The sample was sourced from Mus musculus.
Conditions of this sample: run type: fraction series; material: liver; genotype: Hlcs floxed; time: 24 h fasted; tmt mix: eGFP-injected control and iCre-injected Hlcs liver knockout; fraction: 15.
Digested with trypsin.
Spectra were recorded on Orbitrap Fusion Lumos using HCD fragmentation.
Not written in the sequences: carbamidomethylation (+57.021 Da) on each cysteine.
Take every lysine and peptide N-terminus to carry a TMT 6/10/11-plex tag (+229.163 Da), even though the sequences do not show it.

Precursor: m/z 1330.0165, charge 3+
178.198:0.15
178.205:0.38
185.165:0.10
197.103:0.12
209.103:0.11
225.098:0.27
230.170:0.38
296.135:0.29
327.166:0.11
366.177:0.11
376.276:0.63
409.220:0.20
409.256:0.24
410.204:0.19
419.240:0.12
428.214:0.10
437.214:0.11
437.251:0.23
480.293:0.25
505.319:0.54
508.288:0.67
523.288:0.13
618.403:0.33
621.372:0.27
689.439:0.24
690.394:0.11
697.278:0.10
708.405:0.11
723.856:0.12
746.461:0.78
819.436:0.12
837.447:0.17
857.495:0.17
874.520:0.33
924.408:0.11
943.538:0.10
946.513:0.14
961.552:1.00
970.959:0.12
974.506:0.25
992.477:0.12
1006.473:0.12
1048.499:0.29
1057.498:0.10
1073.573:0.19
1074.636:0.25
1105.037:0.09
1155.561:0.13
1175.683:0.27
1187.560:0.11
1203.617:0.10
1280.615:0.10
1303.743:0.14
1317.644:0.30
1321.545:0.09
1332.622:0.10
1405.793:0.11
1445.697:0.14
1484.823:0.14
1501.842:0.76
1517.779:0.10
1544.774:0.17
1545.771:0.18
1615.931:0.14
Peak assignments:
ion	m/z
int(HS-CO)	197.103
int(HA)	209.103
int(HS)	225.098
cleaved tag	230.170
int(PTQ)	327.166
int(EHV)	366.177
y1	376.276
int(HAIS)	409.220
int(PTQT)	428.214
y2	505.319
y3	618.403
y4	689.439
y5	746.461
y6-NH3	857.495
y6	874.520
y7-H2O	943.538
y7	961.552
y8	1074.636
y9	1175.683
b21 2+	1187.560
y10	1303.743
y12-NH3	1484.823
y12	1501.842
Top hit: SHAISEHVEDAGVHSGDATLMLPTQTISQGAIEK
Estimated confidence: fairly high, 90%
Precursor mass error: -3.4 ppm; Share of listed intensity explained: 51%; Bond coverage: 12 of 33; Protein match: Carbamoyl-phosphate synthase [ammonia], mitochondrial (Cps1, Q8C196); Position in protein: 1189-1222; Species: Mus musculus; Cleavage: one end was not made by the enzyme